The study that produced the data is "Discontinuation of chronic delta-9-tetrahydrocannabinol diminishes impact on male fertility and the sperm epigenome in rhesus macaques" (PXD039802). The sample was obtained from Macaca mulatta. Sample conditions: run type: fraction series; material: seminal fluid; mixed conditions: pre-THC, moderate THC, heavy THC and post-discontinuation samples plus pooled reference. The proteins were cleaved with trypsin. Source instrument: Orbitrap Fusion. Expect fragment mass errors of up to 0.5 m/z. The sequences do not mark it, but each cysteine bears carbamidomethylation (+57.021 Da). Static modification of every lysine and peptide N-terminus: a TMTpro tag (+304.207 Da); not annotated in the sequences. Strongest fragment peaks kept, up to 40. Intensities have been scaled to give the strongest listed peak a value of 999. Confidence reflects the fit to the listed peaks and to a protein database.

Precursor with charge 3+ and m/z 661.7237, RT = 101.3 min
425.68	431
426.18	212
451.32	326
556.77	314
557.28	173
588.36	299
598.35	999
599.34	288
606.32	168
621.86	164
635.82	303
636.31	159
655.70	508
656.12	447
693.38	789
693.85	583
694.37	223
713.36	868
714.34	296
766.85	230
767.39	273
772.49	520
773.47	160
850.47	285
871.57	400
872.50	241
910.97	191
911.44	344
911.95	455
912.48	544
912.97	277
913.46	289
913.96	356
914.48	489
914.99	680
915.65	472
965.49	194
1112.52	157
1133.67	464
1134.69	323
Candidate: VLAAIVFDHDFK
Estimated confidence: high
PTMs: only the fixed ones
Molecular formula: C82[13C]14H149N17[15N]4O23
Calculated monoisotopic mass: 1982.1486 Da
Intensity explained: 58%
Bonds covered: 8 of 11
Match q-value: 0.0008
Organism: Macaca mulatta
Neutral mass: 1982.149 Da
Residues the ladder does not order: V1-A3, A4-I5
Fragment annotation: 451.32: y1, 598.35: y2, 713.36: y3, 850.47: y4, 425.68: y4++, 965.49: y5, 1112.52: y6, 556.77: y6++, 606.32: y7++, 588.36: b3, 772.49: b5, 871.57: b6, 1133.67: b8, 635.82: b9++, 693.38: b10++, 767.39: b11++, 655.70: prec-H2O+++, 599.34: y2 isotope, 714.34: y3 isotope, 773.47: b5 isotope, 872.50: b6 isotope, 1134.69: b8 isotope